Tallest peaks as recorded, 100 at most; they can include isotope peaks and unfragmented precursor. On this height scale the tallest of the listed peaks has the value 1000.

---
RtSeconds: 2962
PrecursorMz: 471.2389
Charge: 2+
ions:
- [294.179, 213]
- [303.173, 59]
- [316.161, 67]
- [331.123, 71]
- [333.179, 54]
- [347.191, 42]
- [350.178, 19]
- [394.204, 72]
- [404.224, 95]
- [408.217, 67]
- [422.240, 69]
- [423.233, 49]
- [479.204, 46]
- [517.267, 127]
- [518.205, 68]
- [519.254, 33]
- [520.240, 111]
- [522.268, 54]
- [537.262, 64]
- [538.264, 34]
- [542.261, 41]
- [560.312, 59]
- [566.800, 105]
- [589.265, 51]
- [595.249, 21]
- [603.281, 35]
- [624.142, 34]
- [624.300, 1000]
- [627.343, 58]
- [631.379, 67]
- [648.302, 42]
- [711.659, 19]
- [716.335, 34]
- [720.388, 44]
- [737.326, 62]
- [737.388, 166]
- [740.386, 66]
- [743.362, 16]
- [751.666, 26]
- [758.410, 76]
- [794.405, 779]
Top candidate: FGISDQFK (prob. 99%)
Modifications: none | Share of listed intensity explained: 61% | Bond coverage: 6 of 7 | Protein: Peptidyl-tRNA hydrolase (pth, A0A1M5HD77) | Protein's organism: Flavobacterium johnsoniae | Precursor neutral mass: 940.463 Da | Residues whose order the peaks leave open: F7-K8
Assigned peaks: 294.179: y2, 422.240: y3, 537.262: y4, 624.300: y5, 737.388: y6, 794.405: y7, 520.240: b5, 648.302: b6, 519.254: y4-H2O, 331.123: SDQ internal, 538.264: y4 iso1

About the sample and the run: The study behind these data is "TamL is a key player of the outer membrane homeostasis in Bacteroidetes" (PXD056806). The sample was prepared from Flavobacterium johnsoniae. The sample: medium: CYE medium. Peptides were generated by digestion with trypsin. Acquisition instrument: timsTOF Pro.